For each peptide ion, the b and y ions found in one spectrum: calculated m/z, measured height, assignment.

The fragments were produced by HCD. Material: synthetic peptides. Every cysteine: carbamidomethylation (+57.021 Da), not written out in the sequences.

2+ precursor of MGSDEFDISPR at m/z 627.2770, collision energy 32
mass=175.119;height=12 (y1)
mass=189.069;height=42 (b2)
mass=272.172;height=27 (y2)
mass=276.101;height=21 (b3)
mass=359.204;height=71 (y3)
mass=391.128;height=19 (b4)
mass=472.288;height=62 (y4)
mass=520.171;height=9 (b5)
mass=587.315;height=68 (y5)
mass=734.383;height=100 (y6)
mass=782.266;height=5 (b7)
mass=863.426;height=46 (y7)
mass=978.453;height=42 (y8)
mass=1065.485;height=40 (y9)
mass=1122.506;height=88 (y10)

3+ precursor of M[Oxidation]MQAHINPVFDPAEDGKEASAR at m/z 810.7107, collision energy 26
mass=175.119;height=4 (y1)
mass=359.696;height=6 (y7^2)
mass=404.225;height=5 (y4)
mass=421.686;height=12 (b7^2)
mass=470.212;height=12 (b8^2)
mass=478.179;height=6 (b4)
mass=519.747;height=8 (b9^2)
mass=565.775;height=100 (y11^2)
mass=615.238;height=8 (b5)
mass=623.289;height=13 (y12^2)
mass=650.794;height=8 (b11^2)
mass=696.823;height=5 (y13^2)
mass=728.322;height=7 (b6)
mass=794.884;height=20 (y15^2)
mass=799.361;height=5 (b14^2)
mass=833.411;height=7 (y8)
mass=842.365;height=19 (b7)
mass=851.905;height=12 (y16^2)
mass=908.447;height=6 (y17^2)
mass=949.432;height=7 (b17^2)
mass=962.454;height=9 (y9)
mass=976.977;height=12 (y18^2)
mass=1012.495;height=4 (y19^2)
mass=1033.491;height=7 (y10)
mass=1038.486;height=5 (b9)
mass=1130.544;height=20 (y11)
mass=1245.571;height=9 (y12)
mass=1300.581;height=21 (b11)
mass=1392.639;height=10 (y13)

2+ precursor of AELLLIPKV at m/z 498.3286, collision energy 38
mass=118.086;height=4 (y1)
mass=201.087;height=59 (b2)
mass=246.181;height=22 (y2)
mass=314.171;height=21 (b3)
mass=343.234;height=100 (y3)
mass=427.255;height=6 (b4)
mass=456.318;height=11 (y4)
mass=569.402;height=6 (y5)
mass=682.486;height=4 (y6)
mass=795.570;height=3 (y7)

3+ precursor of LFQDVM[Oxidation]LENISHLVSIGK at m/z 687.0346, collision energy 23
mass=147.113;height=5 (y1)
mass=204.134;height=3 (y2)
mass=261.160;height=35 (b2)
mass=389.218;height=10 (b3)
mass=404.250;height=2 (y4)
mass=420.751;height=2 (y8^2)
mass=504.245;height=3 (b4)
mass=534.314;height=2 (y10^2)
mass=598.835;height=3 (y11^2)
mass=603.314;height=6 (b5)
mass=655.377;height=6 (y12^2)
mass=728.895;height=23 (y13^2)
mass=778.429;height=16 (y14^2)
mass=835.943;height=52 (y15^2)
mass=899.972;height=100 (y16^2)
mass=973.506;height=33 (y17^2)

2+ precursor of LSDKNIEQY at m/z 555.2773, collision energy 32
mass=182.081;height=100 (y1)
mass=201.123;height=35 (b2)
mass=310.140;height=22 (y2)
mass=316.150;height=6 (b3)
mass=400.711;height=9 (b7^2)
mass=439.182;height=3 (y3)
mass=444.245;height=15 (b4)
mass=558.288;height=79 (b5)
mass=666.309;height=4 (y5)
mass=671.372;height=55 (b6)
mass=794.404;height=6 (y6)
mass=800.415;height=65 (b7)
mass=909.431;height=21 (y7)
mass=928.473;height=17 (b8)
mass=996.463;height=32 (y8)

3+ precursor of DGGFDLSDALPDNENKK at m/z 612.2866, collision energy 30
mass=147.113;height=17 (y1)
mass=173.056;height=29 (b2)
mass=230.077;height=35 (b3)
mass=377.146;height=9 (b4)
mass=422.712;height=38 (y7^2)
mass=479.254;height=5 (y8^2)
mass=492.173;height=9 (b5)
mass=514.772;height=7 (y9^2)
mass=572.286;height=17 (y10^2)
mass=615.802;height=35 (y11^2)
mass=632.336;height=10 (y5)
mass=672.344;height=39 (y12^2)
mass=729.857;height=81 (y13^2)
mass=803.391;height=22 (y14^2)
mass=831.902;height=25 (y15^2)
mass=844.416;height=100 (y7)
mass=878.353;height=8 (b9)
mass=957.500;height=13 (y8)
mass=1028.537;height=7 (y9)

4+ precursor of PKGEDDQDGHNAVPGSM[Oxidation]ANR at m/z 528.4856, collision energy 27
mass=175.119;height=1 (y1)
mass=226.155;height=5 (b2)
mass=254.121;height=3 (y4^2)
mass=289.162;height=4 (y2)
mass=297.637;height=7 (y5^2)
mass=321.640;height=1 (b6^2)
mass=360.199;height=13 (y3)
mass=374.674;height=86 (y7^2)
mass=385.669;height=1 (b7^2)
mass=398.499;height=11 (b11^3)
mass=412.219;height=1 (b4)
mass=422.178;height=36 (b12^3)
mass=443.183;height=1 (b8^2)
mass=455.201;height=2 (b13^3)
mass=507.234;height=8 (y4)
mass=527.246;height=2 (b5)
mass=540.223;height=2 (b10^2)
mass=594.266;height=6 (y5)
mass=597.245;height=15 (b11^2)
mass=632.763;height=100 (b12^2)
mass=642.273;height=2 (b6)
mass=651.288;height=13 (y6)
mass=682.297;height=74 (b13^2)
mass=748.341;height=45 (y7)
mass=759.334;height=6 (b15^2)
mass=802.850;height=2 (b16^2)
mass=885.358;height=1 (b8)

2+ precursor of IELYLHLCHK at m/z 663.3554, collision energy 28
mass=147.113;height=14 (y1)
mass=243.134;height=85 (b2)
mass=284.172;height=14 (y2)
mass=347.676;height=1 (y5^2)
mass=356.218;height=44 (b3)
mass=404.218;height=5 (y6^2)
mass=444.202;height=25 (y3)
mass=485.750;height=22 (y7^2)
mass=519.281;height=21 (b4)
mass=542.292;height=100 (y8^2)
mass=557.286;height=29 (y4)
mass=590.303;height=7 (b9^2)
mass=606.813;height=46 (y9^2)
mass=632.365;height=2 (b5)
mass=694.345;height=63 (y5)
mass=769.424;height=14 (b6)
mass=807.429;height=53 (y6)
mass=882.508;height=10 (b7)
mass=970.493;height=56 (y7)
mass=1042.539;height=13 (b8)
mass=1083.577;height=49 (y8)
mass=1179.598;height=10 (b9)
mass=1212.619;height=11 (y9)

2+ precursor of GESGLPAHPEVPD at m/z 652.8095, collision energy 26
mass=187.071;height=11 (b2)
mass=231.098;height=100 (y2)
mass=274.103;height=6 (b3)
mass=330.166;height=3 (y3)
mass=331.125;height=5 (b4)
mass=431.209;height=3 (y8^2)
mass=444.209;height=21 (b5)
mass=487.751;height=1 (y9^2)
mass=516.261;height=1 (y10^2)
mass=537.764;height=1 (b11^2)
mass=541.262;height=1 (b6)
mass=556.261;height=7 (y5)
mass=559.777;height=2 (y11^2)
mass=586.291;height=4 (b12^2)
mass=612.299;height=1 (b7)
mass=624.299;height=1 (y12^2)
mass=693.320;height=3 (y6)
mass=749.358;height=7 (b8)
mass=764.357;height=1 (y7)
mass=846.410;height=1 (b9)
mass=861.410;height=85 (y8)
mass=974.494;height=3 (y9)
mass=975.453;height=5 (b10)
mass=1031.516;height=6 (y10)
mass=1074.521;height=68 (b11)
mass=1118.548;height=10 (y11)

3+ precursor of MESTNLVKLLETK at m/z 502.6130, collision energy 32
mass=147.113;height=15 (y1)
mass=248.160;height=56 (y2)
mass=261.090;height=28 (b2)
mass=348.122;height=1 (b3)
mass=366.237;height=3 (y6^2)
mass=377.203;height=10 (y3)
mass=415.771;height=2 (y7^2)
mass=472.313;height=1 (y8^2)
mass=490.287;height=17 (y4)
mass=529.334;height=12 (y9^2)
mass=563.213;height=1 (b5)
mass=579.858;height=17 (y10^2)
mass=603.371;height=24 (y5)
mass=623.374;height=100 (y11^2)
mass=676.297;height=3 (b6)
mass=687.896;height=62 (y12^2)
mass=731.466;height=44 (y6)
mass=830.535;height=37 (y7)
mass=943.619;height=13 (y8)
mass=1016.544;height=1 (b9)
mass=1057.662;height=9 (y9)
mass=1158.709;height=3 (y10)

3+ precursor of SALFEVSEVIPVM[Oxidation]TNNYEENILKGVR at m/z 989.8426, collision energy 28
mass=159.076;height=6 (b2)
mass=175.119;height=4 (y1)
mass=272.160;height=28 (b3)
mass=274.187;height=1 (y2)
mass=331.209;height=10 (y3)
mass=419.229;height=7 (b4)
mass=459.304;height=5 (y4)
mass=529.304;height=1 (y9^2)
mass=548.271;height=16 (b5)
mass=572.388;height=5 (y5)
mass=647.340;height=10 (b6)
mass=685.472;height=1 (y6)
mass=724.878;height=1 (y12^2)
mass=734.372;height=3 (b7)
mass=775.402;height=2 (y13^2)
mass=799.515;height=3 (y7)
mass=848.920;height=5 (y14^2)
mass=863.415;height=4 (b8)
mass=898.454;height=2 (y15^2)
mass=928.557;height=2 (y8)
mass=946.980;height=100 (y16^2)
mass=962.483;height=6 (b9)
mass=1003.522;height=33 (y17^2)
mass=1053.057;height=13 (y18^2)
mass=1057.600;height=3 (y9)
mass=1075.567;height=1 (b10)
mass=1117.578;height=7 (y19^2)
mass=1161.094;height=28 (y20^2)
mass=1210.628;height=12 (y21^2)
mass=1220.663;height=2 (y10)
mass=1275.149;height=8 (y22^2)
mass=1334.706;height=2 (y11)
mass=1348.684;height=4 (y23^2)
mass=1448.749;height=2 (y12)
mass=1549.797;height=3 (y13)
mass=1633.814;height=1 (b15)
mass=1696.832;height=1 (y14)
mass=1892.953;height=7 (y16)

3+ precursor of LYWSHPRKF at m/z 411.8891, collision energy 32
mass=166.086;height=16 (y1)
mass=274.171;height=1 (y4^2)
mass=277.155;height=3 (b2)
mass=294.181;height=3 (y2)
mass=342.701;height=27 (y5^2)
mass=386.217;height=18 (y6^2)
mass=450.282;height=4 (y3)
mass=470.743;height=19 (b7^2)
mass=479.256;height=31 (y7^2)
mass=547.335;height=100 (y4)
mass=560.788;height=22 (y8^2)
mass=684.394;height=27 (y5)
mass=771.426;height=75 (y6)
mass=940.479;height=1 (b7)
mass=957.505;height=6 (y7)

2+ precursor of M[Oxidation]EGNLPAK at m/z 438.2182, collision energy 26
mass=147.113;height=34 (y1)
mass=218.150;height=17 (y2)
mass=277.085;height=16 (b2)
mass=315.203;height=100 (y3)
mass=334.107;height=2 (b3)
mass=428.287;height=16 (y4)
mass=448.150;height=7 (b4)
mass=542.330;height=9 (y5)
mass=561.234;height=17 (b5)
mass=599.351;height=94 (y6)
mass=728.394;height=29 (y7)

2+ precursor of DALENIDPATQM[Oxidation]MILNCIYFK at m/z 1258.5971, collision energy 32
mass=147.113;height=16 (y1)
mass=187.071;height=22 (b2)
mass=294.181;height=30 (y2)
mass=300.155;height=100 (b3)
mass=429.198;height=60 (b4)
mass=457.245;height=65 (y3)
mass=543.241;height=58 (b5)
mass=730.359;height=22 (y5)
mass=771.352;height=18 (b7)
mass=844.402;height=64 (y6)
mass=1745.842;height=27 (y14)